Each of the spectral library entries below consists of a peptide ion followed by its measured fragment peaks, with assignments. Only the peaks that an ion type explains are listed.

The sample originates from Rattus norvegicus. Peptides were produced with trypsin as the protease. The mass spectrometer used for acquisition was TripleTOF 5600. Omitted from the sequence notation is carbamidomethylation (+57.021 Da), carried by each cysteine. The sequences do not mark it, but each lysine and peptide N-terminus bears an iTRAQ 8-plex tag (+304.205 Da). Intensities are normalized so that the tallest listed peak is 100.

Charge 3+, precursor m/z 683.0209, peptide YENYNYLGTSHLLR
[110.070, 48] "imm H", [136.076, 100] "imm Y", [175.120, 22] "y1+",
[223.154, 15] "internal-HL-CO", [251.151, 27] "internal-HL", [305.211, 16] "whole tag",
[338.181, 22] "internal-SHL", [392.228, 15] "y7++", [401.287, 19] "y3+",
[440.277, 29] "a1+", [468.270, 43] "b1+", [597.315, 28] "b2+",
[625.389, 12] "y5+", [711.366, 25] "b3+", [726.418, 17] "y6+",
[765.436, 15] "y7-H2O+", [766.418, 15] "y7-NH3+", [783.448, 79] "y7+",
[874.431, 18] "b4+", [896.524, 28] "y8+", [971.423, 10] "b5-NH3+",
[988.463, 46] "b5+", [1151.531, 23] "b6+"
Conf.: confident, 99%